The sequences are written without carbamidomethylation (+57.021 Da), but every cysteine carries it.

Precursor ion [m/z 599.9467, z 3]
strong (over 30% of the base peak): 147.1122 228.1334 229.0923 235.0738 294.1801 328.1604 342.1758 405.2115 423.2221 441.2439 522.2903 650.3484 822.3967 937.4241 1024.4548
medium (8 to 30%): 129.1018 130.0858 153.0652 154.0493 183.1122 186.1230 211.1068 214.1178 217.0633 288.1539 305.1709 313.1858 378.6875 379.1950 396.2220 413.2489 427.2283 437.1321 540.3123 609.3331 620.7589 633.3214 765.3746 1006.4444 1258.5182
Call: INNVVSM(+15.99)SDGDQVEFK (0.99)
Modifications: oxidation on M7 | Molecular formula: C75H120N20O29S | Theoretical neutral mass: 1796.8251 Da | Bonds covered: 13 of 15 | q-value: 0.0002 | Protein: Uncharacterized protein (NVIE_016740, A0A060HS03) | Organism: Nitrososphaera viennensis | Measured neutral mass: 1796.818 Da
Annotation: 147.1122 -> y1 +K | 294.1801 -> y2 +F | 423.2221 -> y3 +E | 522.2903 -> y4 +V | 650.3484 -> y5 +Q | 765.3746 -> y6 +D | 822.3967 -> y7 +G | 937.4241 -> y8 +D | 1024.4548 -> y9 +S | 1258.5182 -> y11 +SM(+15.99) | 228.1334 -> b2 +IN | 342.1758 -> b3 +N | 441.2439 -> b4 +V | 540.3123 -> b5 +V | 129.1018 -> y1-H2O | 130.0858 -> y1-NH3 | 405.2115 -> y3-H2O | 633.3214 -> y5-NH3 | 1006.4444 -> y9-H2O | 620.7589 -> y11-H2O^2 | 211.1068 -> b2-NH3 | 609.3331 -> b6-H2O | 413.2489 -> a4 | 186.1230 -> int. NV-CO | 214.1178 -> int. NV | 217.0633 -> int. SM(+15.99)-H2O | 229.0923 -> int. NN | 235.0738 -> int. SM(+15.99) | 313.1858 -> int. NVV | 328.1604 -> int. NNV | 427.2283 -> int. NNVV | 437.1321 -> int. SM(+15.99)SD

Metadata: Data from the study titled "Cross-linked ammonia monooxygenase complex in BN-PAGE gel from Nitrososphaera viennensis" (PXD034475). Species of origin: Nitrososphaera viennensis EN76. Experimental condition: strain: EN76; material: membrane protein complex (ammonia monooxygenase band); treatment: DSSO cross-linking; medium: freshwater medium with ammonium chloride and pyruvate, continuous culture; extract: DDM membrane extract, BN-PAGE band 7. Peptides were generated by digestion with trypsin. How were the spectra acquired? On Q Exactive HF, using HCD.